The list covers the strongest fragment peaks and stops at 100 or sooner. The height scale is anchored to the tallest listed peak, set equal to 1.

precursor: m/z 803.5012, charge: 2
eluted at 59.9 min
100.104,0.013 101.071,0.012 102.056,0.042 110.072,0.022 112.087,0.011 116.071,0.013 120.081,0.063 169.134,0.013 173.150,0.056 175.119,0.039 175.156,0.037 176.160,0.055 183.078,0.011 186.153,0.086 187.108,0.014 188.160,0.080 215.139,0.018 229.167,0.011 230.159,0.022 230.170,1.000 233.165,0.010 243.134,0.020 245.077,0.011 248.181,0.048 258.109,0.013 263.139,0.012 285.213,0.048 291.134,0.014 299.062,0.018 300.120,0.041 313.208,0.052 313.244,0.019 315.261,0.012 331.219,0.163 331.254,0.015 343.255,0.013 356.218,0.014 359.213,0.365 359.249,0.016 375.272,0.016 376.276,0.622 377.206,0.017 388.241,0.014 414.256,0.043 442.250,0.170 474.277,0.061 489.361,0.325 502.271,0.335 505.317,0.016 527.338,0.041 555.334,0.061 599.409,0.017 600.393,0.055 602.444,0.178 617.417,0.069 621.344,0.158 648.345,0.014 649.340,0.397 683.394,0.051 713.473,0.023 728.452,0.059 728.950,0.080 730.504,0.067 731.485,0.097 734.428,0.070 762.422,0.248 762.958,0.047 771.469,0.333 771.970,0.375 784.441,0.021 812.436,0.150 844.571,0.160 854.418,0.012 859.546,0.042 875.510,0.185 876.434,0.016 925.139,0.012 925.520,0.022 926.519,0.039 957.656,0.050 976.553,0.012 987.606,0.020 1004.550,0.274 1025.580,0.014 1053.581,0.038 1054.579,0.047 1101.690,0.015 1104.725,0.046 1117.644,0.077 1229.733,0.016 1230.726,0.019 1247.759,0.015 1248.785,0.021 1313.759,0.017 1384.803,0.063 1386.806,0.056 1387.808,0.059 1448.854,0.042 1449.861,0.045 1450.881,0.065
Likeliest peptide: [+229.1629]-EE[+14.0157]FILEILK[+229.1629]
Estimated confidence: 90%
PTMs: a TMT 6/10/11-plex tag on the N-terminus, methylation on E2 and a TMT 6/10/11-plex tag on K9
Elemental formula: C71[13C]8H130N12[15N]2O20
Share of listed intensity explained: 61%
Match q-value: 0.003
Observed mass: 1604.988 Da
Order not shown by the fragments: none
Marked peaks: immonium E = 102.056, immonium F = 120.081, int LE-28 = 215.139, intact tag = 230.170, int LE = 243.134, int E[+14.0157]F-28 = 263.139, int E[+14.0157]F = 291.134, a1 = 331.219, int ILE = 356.218, b1 = 359.213, y1-17 = 359.249, y1 = 376.276, a2 = 474.277, y2 = 489.361, b2 = 502.271, y3 = 602.444, a3 = 621.344, b3 = 649.340, y4-18 = 713.473, y4 = 731.485, a4 = 734.428, b4 = 762.422, y5 = 844.571, b5 = 875.510, y6 = 957.656, a6 = 976.553, b6 = 1004.550, y7 = 1104.725, b7 = 1117.644, b8 = 1230.726

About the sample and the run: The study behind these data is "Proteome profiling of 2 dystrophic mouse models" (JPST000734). Origin (species): Mus musculus. The sample: strain: C57BL/6 background; material: tibialis anterior muscle; health: mixed: healthy and Duchenne muscular dystrophy models; multiplexed genotypes: wild type, mdx, mdx52 (3 mice each); fraction: IEF fraction 48. Peptides were produced with trypsin as the protease. Recorded with HCD fragmentation (instrument: Q Exactive).